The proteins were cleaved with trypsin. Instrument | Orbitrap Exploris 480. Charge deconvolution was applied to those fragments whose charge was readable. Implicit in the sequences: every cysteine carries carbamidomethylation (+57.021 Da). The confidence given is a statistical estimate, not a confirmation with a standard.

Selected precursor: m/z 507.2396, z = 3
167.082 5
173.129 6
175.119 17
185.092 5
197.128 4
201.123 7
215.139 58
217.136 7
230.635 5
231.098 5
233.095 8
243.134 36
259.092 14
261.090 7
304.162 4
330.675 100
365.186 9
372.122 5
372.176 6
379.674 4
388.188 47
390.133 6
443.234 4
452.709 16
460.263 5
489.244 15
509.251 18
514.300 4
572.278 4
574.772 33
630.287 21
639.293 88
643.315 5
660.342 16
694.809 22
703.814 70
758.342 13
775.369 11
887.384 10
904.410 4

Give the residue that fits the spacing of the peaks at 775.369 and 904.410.
Measured gap 129.041 versus residue mass 129.043: a match to glutamate (E).

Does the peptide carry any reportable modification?
Yes. Modification list: deamidation on N7.

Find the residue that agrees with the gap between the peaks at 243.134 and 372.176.
The observed gap, 129.042, agrees with the residue mass of glutamate (E), 129.043.

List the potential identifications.
IEEMLEN[+0.9840]AERER
Est. probability: 0.99

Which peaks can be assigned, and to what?
- y5^2, 330.675
- y10^2, 639.293
- y11^2, 703.814
- a2, 215.139
- y6^2, 388.188
- b2, 243.134
- y9^2, 574.772
- y11-18^2, 694.809
- y10-18^2, 630.287
- y8^2, 509.251
- y1, 175.119
- y5, 660.342
- y7^2, 452.709
- internal-EE, 259.092
- y6-17, 758.342
- y6, 775.369
- y7-17, 887.384
- internal-EM-28, 233.095
- internal-EM, 261.090
- internal-EEM, 390.133
- b3, 372.176
- internal-EE-28, 231.098
- y3, 460.263
- y5-17, 643.315
- internal-EEM-18, 372.122
- y3^2, 230.635
- y2, 304.162
- y6-17^2, 379.674
- y4-17, 572.278
- y7, 904.410
- y3-17, 443.234